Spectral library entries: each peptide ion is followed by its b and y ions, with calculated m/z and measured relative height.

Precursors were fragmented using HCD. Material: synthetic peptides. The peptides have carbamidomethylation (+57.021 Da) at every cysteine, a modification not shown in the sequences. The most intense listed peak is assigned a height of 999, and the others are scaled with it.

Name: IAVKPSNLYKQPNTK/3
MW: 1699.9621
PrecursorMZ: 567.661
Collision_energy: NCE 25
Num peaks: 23
147.113 95 y(1)
185.128 357 b(2)
248.160 48 y(2)
284.197 71 b(3)
358.208 71 y(6)(2+)
412.255 48 b(8)(2+)
439.740 71 y(7)(2+)
459.256 214 y(4)
496.282 48 y(8)(2+)
587.315 119 y(5)
621.864 71 b(11)(2+)
645.346 999 y(11)(2+)
709.394 404 y(12)(2+)
710.420 190 b(7)
715.410 238 y(6)
727.412 48 b(13)(2+)
758.928 523 y(13)(2+)
777.936 48 b(14)(2+)
794.446 285 y(14)(2+)
823.504 143 b(8)
878.473 119 y(7)
986.567 95 b(9)
1289.685 48 y(11)

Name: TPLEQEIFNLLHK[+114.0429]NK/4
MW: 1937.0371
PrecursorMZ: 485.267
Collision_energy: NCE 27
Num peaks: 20
147.113 130 y(1)
199.108 130 b(2)
261.156 180 y(2)
312.192 140 b(3)
376.549 40 y(8)(3+)
377.222 40 y(5)(2+)
433.764 50 y(6)(2+)
441.234 100 b(4)
457.258 110 y(10)(3+)
490.785 290 y(7)(2+)
503.294 50 y(3)
564.320 999 y(8)(2+)
569.293 190 b(5)
620.862 170 y(9)(2+)
640.353 120 y(4)
685.383 60 y(10)(2+)
698.336 420 b(6)
753.437 60 y(5)
811.420 40 b(7)
866.521 40 y(6)

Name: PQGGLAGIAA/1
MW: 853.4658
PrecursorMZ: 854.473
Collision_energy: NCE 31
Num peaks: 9
226.119 999 b(2)
283.140 420 b(3)
331.198 40 y(4)
340.162 649 b(4)
453.246 789 b(5)
524.283 619 b(6)
581.304 799 b(7)
694.388 599 b(8)
765.425 250 b(9)

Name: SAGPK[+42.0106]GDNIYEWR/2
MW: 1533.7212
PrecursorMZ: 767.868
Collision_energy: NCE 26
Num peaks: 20
159.076 30 b(2)
175.119 120 y(1)
216.098 30 b(3)
361.198 160 y(2)
483.256 60 b(5)
490.241 110 y(3)
611.796 40 y(9)(2+)
653.304 220 y(4)
660.323 829 y(10)(2+)
688.833 999 y(11)(2+)
724.352 80 y(12)(2+)
766.388 50 y(5)
880.431 90 y(6)
882.432 40 b(9)
995.458 100 y(7)
1052.480 539 y(8)
1174.537 10 b(11)
1222.585 80 y(9)
1319.638 50 y(10)
1376.659 30 y(11)

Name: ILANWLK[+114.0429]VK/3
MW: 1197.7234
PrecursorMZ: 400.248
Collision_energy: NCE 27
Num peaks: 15
147.113 100 y(1)
227.175 170 b(2)
246.181 180 y(2)
298.213 40 b(3)
394.245 30 y(5)(2+)
412.255 60 b(4)
451.266 30 y(6)(2+)
486.785 20 y(7)(2+)
488.319 999 y(3)
543.327 20 y(8)(2+)
598.335 120 b(5)
601.403 290 y(4)
787.482 160 y(5)
901.525 80 y(6)
972.562 40 y(7)

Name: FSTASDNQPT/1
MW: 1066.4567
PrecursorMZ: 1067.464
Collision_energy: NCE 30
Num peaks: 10
120.066 160 y(1)
217.118 859 y(2)
235.108 100 b(2)
336.155 160 b(3)
407.193 200 b(4)
494.225 110 b(5)
609.251 270 b(6)
661.279 90 y(6)
723.294 460 b(7)
851.353 999 b(8)

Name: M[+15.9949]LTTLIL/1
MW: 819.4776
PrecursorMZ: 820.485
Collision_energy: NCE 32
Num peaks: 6
245.186 130 y(2)
261.127 999 b(2)
362.174 350 b(3)
463.222 260 b(4)
576.306 400 b(5)
689.390 100 b(6)

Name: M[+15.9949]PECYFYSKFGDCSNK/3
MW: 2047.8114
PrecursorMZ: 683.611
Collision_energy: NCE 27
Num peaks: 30
147.113 240 y(1)
245.095 260 b(2)
261.156 130 y(2)
348.188 60 y(3)
374.138 160 b(3)
414.171 120 y(7)(2+)
478.219 240 y(8)(2+)
508.218 380 y(4)
521.735 310 y(9)(2+)
534.169 80 b(4)
603.266 440 y(10)(2+)
623.245 110 y(5)
676.801 799 y(11)(2+)
680.267 799 y(6)
685.283 30 b(10)(2+)
697.232 140 b(5)
713.794 20 b(11)(2+)
758.332 320 y(12)(2+)
771.307 80 b(12)(2+)
827.335 999 y(7)
838.348 460 y(13)(2+)
844.300 200 b(6)
902.869 410 y(14)(2+)
951.395 569 y(15)(2+)
955.430 220 y(8)
1007.364 70 b(7)
1042.462 270 y(9)
1094.396 50 b(8)
1205.526 120 y(10)
1352.594 40 y(11)

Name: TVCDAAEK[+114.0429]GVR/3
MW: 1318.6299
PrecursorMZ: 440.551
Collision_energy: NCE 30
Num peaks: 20
175.119 380 y(1)
201.123 500 b(2)
274.187 110 y(2)
287.177 80 y(4)(2+)
331.209 999 y(3)
351.698 50 y(5)(2+)
361.154 30 b(3)
387.217 140 y(6)(2+)
422.735 100 y(7)(2+)
476.181 70 b(4)
480.249 80 y(8)(2+)
560.264 619 y(9)(2+)
573.347 679 y(4)
609.798 30 y(10)(2+)
618.255 20 b(6)
702.389 699 y(5)
773.426 699 y(6)
844.464 659 y(7)
959.490 330 y(8)
1119.521 10 y(9)

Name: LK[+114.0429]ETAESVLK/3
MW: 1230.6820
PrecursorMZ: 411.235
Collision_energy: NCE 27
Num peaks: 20
147.113 460 y(1)
178.618 20 b(2)(2+)
223.652 60 y(4)(2+)
243.140 90 b(3)(2+)
260.197 629 y(2)
293.663 40 b(4)(2+)
323.692 20 y(6)(2+)
329.182 30 b(5)(2+)
359.265 160 y(3)
374.216 80 y(7)(2+)
446.297 999 y(4)
485.272 260 b(3)
559.806 100 y(9)(2+)
575.340 989 y(5)
586.320 300 b(4)
646.377 380 y(6)
657.357 360 b(5)
747.425 130 y(7)
786.399 50 b(6)
876.467 90 y(8)

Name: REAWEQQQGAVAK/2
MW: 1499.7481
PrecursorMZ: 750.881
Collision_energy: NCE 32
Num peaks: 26
147.113 470 y(1)
218.150 999 y(2)
286.151 30 b(2)
317.218 350 y(3)
357.188 110 b(3)
388.255 100 y(4)
400.688 30 b(6)(2+)
445.277 270 y(5)
464.717 120 b(7)(2+)
528.747 140 b(8)(2+)
543.267 310 b(4)
557.257 969 b(9)(2+)
573.336 120 y(6)
592.776 410 b(10)(2+)
642.310 100 b(11)(2+)
672.310 440 b(5)
800.369 330 b(6)
829.453 90 y(8)
928.427 400 b(7)
958.495 40 y(9)
1056.486 280 b(8)
1113.507 280 b(9)
1144.575 30 y(10)
1184.544 839 b(10)
1283.613 519 b(11)
1354.650 280 b(12)

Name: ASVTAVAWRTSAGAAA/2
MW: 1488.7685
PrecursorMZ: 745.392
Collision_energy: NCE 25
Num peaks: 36
159.076 50 b(2)
161.092 360 y(2)
232.129 80 y(3)
258.145 60 b(3)
289.151 160 y(4)
359.193 300 b(4)
360.188 150 y(5)
430.230 380 b(5)
447.220 60 y(6)
471.761 20 b(9)(2+)
522.285 30 b(10)(2+)
529.298 240 b(6)
548.267 90 y(7)
565.801 50 b(11)(2+)
566.299 20 y(12)(2+)
600.335 160 b(7)
601.320 50 b(12)(2+)
616.823 30 y(13)(2+)
629.831 440 b(13)(2+)
665.349 320 b(14)(2+)
666.357 10 y(14)(2+)
700.868 120 b(15)(2+)
704.369 390 y(8)
786.414 60 b(8)
890.448 709 y(9)
942.516 200 b(9)
961.485 999 y(10)
1043.563 130 b(10)
1060.553 659 y(11)
1130.595 160 b(11)
1131.591 320 y(12)
1201.632 240 b(12)
1232.638 210 y(13)
1258.654 100 b(13)
1329.691 150 b(14)
1331.707 10 y(14)